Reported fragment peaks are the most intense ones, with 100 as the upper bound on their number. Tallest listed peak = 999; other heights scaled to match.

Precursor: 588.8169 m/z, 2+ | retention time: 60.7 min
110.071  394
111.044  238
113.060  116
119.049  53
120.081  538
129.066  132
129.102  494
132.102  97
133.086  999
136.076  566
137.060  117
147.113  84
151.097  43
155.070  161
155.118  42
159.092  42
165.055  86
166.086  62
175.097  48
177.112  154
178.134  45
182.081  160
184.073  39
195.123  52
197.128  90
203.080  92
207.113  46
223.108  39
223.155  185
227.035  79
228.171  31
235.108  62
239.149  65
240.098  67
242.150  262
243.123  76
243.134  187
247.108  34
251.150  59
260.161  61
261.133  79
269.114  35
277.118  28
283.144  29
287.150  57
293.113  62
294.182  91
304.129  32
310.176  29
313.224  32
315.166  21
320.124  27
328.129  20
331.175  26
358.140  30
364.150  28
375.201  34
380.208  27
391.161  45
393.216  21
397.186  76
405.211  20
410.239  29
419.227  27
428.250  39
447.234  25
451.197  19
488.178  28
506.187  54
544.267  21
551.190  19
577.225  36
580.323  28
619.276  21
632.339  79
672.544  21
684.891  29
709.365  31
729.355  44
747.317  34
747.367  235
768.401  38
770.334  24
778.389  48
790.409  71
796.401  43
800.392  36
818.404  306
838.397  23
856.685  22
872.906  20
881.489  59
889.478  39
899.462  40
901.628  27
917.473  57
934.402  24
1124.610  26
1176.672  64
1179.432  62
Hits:
#1 KLADFGDAVQL (99%)
Calculated mass: 1175.6186 Da
Intensity explained: 25%
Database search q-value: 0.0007
Neutral mass: 1175.619 Da
Residues the ladder does not order: K1-A3, F5-G6
Fragment matches: [(120.081, "imm. F"), (132.102, "y1"), (242.150, "y2-H2O"), (243.134, "y2-NH3"), (260.161, "y2"), (313.224, "b3"), (320.124, "int DFG"), (391.161, "int ADFG"), (410.239, "b4-H2O"), (428.250, "b4"), (632.339, "b6"), (729.355, "b7-H2O"), (747.367, "b7"), (790.409, "a8"), (800.392, "b8-H2O"), (818.404, "b8"), (889.478, "a9"), (899.462, "b9-H2O"), (917.473, "b9")]

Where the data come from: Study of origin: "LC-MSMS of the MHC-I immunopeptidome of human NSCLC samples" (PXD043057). Origin (species): Homo sapiens. A protease was not used on the sample before the peptides were measured. Instrument for these spectra: orbitrap.